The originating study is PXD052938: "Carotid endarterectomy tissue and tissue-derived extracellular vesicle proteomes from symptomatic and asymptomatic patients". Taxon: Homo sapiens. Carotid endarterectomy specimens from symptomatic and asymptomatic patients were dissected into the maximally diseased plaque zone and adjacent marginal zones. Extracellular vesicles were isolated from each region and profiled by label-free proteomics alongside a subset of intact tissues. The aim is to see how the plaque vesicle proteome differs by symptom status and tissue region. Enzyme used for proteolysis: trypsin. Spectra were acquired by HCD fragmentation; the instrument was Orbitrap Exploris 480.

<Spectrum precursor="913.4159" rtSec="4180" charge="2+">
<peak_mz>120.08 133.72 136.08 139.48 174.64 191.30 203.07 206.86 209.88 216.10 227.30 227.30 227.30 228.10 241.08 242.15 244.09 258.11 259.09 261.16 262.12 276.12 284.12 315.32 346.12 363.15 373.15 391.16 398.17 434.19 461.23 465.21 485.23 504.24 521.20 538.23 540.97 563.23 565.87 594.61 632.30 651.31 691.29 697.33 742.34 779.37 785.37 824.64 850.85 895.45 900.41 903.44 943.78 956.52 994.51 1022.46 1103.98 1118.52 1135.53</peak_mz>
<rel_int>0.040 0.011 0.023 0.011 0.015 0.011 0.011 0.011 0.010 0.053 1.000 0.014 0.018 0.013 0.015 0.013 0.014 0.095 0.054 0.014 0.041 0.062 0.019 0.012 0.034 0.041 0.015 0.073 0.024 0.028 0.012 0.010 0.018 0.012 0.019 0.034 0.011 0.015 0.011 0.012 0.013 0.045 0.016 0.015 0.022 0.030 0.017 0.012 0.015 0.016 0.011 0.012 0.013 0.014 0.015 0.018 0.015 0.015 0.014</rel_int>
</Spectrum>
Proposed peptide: FNEFIQNELQEASQE (0.99)
Monoisotopic mass: 1824.8166 Da
Precursor error: +0.3 ppm
Share of listed intensity explained: 31%
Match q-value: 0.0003
Source protein: Apolipoprotein B-100 (APOB, P04114)
Order not shown by the fragments: F1-N2, N7-E8, Q14-E15
Peaks accounted for: 276.12 y2+ | 363.15 y3+ | 434.19 y4+ | 563.23 y5+ | 691.29 y6+ | 262.12 b2+ | 391.16 b3+ | 538.23 b4+ | 651.31 b5+ | 779.37 b6+ | 1022.46 b8+ | 258.11 y2-H2O+ | 259.09 y2-NH3+ | 346.12 y3-NH3+ | 373.15 b3-H2O+ | 521.20 b4-NH3+ | 1118.52 b9-NH3+ | 485.23 int IQNE | 504.24 int NEFI | 120.08 imm(F)